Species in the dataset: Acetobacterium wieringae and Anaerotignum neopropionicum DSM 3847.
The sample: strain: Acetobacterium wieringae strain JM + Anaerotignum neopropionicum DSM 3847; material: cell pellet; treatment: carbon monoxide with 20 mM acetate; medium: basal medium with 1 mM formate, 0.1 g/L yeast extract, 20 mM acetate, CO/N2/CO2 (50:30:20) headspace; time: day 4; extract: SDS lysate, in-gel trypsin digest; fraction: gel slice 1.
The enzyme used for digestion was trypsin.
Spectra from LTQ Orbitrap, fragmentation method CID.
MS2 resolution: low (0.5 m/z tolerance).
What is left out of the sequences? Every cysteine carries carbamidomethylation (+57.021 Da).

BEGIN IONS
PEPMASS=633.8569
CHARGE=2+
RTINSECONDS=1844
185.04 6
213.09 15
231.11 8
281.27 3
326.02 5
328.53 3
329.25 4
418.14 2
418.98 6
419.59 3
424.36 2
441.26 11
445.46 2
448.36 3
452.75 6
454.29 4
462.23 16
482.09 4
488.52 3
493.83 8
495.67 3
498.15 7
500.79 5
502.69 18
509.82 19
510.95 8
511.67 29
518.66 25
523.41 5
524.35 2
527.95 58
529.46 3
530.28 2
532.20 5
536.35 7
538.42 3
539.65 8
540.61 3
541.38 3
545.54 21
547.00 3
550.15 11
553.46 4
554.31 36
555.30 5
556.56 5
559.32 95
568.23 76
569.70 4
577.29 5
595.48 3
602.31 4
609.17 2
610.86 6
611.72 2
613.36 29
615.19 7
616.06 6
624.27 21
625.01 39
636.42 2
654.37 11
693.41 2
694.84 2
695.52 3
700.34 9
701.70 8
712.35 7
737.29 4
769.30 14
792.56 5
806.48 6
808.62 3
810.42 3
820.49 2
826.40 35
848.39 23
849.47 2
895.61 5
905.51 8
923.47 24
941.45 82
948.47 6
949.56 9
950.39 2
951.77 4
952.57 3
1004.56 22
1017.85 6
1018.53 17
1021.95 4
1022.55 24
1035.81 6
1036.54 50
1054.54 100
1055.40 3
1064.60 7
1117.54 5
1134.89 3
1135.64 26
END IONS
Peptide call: LVIDGGVGHTSVL
Reliability: 99%
Molecular formula: C56H95N15O18
Calculated mass: 1265.6980 Da
Mass error: +1.0 ppm
Explained intensity: 55%
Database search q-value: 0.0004
Protein match: Aldehyde-alcohol dehydrogenase (adhE, A0A136WFY6)
Protein's organism: Anaerotignum neopropionicum
Precursor neutral mass: 1265.699 Da
Order taken from the database: L1-V2, G8-H9
Peaks accounted for: 231.11 y2 +VL | 613.36 y6 | 712.35 y7 +V | 769.30 y8 +G | 826.40 y9 +G | 941.45 y10 +D | 1054.54 y11 +I | 527.95 y11²⁺ | 213.09 b2 +LV | 441.26 b4 +ID | 555.30 b6 +GG | 654.37 b7 +V | 848.39 b9 +GH | 949.56 b10 +T | 1036.54 b11 +S | 1135.64 b12 +V | 923.47 y10-H2O | 462.23 y10-H2O²⁺ | 636.42 b7-H2O | 693.41 b8-H2O | 1018.53 b11-H2O | 1117.54 b12-H2O | 820.49 a9 | 518.66 b11²⁺ or y11-H2O²⁺ | 568.23 b12²⁺ or y12-H2O²⁺ | 625.01 p-H2O²⁺ | 849.47 b9 13C | 950.39 b10 13C | 1055.40 y11 13C